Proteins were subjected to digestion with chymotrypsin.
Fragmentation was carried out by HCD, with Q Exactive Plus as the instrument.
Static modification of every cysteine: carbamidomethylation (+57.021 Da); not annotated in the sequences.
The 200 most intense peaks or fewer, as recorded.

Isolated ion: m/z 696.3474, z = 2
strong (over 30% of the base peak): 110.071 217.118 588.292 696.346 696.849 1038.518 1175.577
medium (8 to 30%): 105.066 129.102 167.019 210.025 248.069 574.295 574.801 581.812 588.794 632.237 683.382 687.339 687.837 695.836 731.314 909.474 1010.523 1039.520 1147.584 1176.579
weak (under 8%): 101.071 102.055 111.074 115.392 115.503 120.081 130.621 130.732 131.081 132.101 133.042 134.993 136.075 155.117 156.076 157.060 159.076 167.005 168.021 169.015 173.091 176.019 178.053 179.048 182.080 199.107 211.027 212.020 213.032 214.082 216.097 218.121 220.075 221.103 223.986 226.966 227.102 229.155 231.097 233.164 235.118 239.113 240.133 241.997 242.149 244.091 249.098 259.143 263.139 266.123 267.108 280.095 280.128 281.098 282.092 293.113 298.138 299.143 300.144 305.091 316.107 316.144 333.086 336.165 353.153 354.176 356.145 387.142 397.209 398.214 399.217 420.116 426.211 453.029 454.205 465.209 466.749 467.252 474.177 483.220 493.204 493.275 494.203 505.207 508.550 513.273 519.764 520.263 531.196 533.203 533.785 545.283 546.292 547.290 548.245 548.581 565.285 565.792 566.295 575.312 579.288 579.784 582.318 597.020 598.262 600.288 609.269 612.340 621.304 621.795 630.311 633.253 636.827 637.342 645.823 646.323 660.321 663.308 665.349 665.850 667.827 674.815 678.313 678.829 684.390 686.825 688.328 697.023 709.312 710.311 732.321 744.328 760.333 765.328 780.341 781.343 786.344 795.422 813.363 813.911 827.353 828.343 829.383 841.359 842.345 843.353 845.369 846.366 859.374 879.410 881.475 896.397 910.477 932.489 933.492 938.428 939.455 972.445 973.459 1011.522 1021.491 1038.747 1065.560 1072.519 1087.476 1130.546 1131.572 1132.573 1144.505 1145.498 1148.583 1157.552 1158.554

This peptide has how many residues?
12 residues.

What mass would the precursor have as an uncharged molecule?
1390.680 Da, the result of (m/z minus 1.00728) times 2.

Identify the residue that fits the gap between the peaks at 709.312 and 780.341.
The peaks are 71.029 apart, matching alanine (A) with residue mass 71.037.

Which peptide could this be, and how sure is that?
  NELRVAPEEHPT 0.99

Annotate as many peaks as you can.
696.346 → parent(2+)
217.118 → y(2)
110.071 → Imm-H
696.849 → parent(2+)+i
1038.518 → b(9)
1175.577 → b(10)
588.292 → b(10)(2+)
1039.520 → b(9)+i
1176.579 → b(10)+i
588.794 → b(10)(2+)+i
909.474 → b(8)
687.837 → parent-17(2+)
687.339 → parent-18(2+)
683.382 → b(6)
1147.584 → a(10)
1010.523 → a(9)
298.138 → internal APE
910.477 → b(8)+i
267.108 → internal EH
354.176 → y(3)
235.118 → internal HP
336.165 → y(3)-18
199.107 → y(2)-18
636.827 → b(11)(2+)
483.220 → y(4)
397.209 → internal VAPE
709.312 → y(6)
218.121 → y(2)+i
1148.583 → a(10)+i
102.055 → y(1)-18
244.091 → b(2)
565.792 → y(10)-18(2+)
299.143 → internal APE+i
684.390 → b(6)+i
1011.522 → a(9)+i
1158.554 → b(10)-17
1131.572 → y(10)-17
465.209 → y(4)-18
579.784 → b(10)-17(2+)
249.098 → internal EH-18
493.204 → internal PEEH
280.128 → internal APE-18
519.764 → b(9)(2+)
513.273 → b(4)
579.288 → b(10)-18(2+)
612.340 → b(5)
356.145 → internal PEE
1021.491 → b(9)-17
566.295 → y(10)-18(2+)+i
239.113 → internal EH-28
111.074 → Imm-H+i
1132.573 → y(10)-17+i
227.102 → internal PE
780.341 → y(7)
216.097 → a(2)
879.410 → y(8)
1157.552 → b(10)-18
710.311 → y(6)+i
520.263 → b(9)(2+)+i

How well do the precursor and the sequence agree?
Expected m/z 696.3493; deviation -2.8 ppm.

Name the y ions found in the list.
y2, y3, y4, y6, y7 and y8.

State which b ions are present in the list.
b2, b4, b5, b6, b8, b9, b10 and b11.

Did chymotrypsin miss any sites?
Yes: after L3 (1 in all).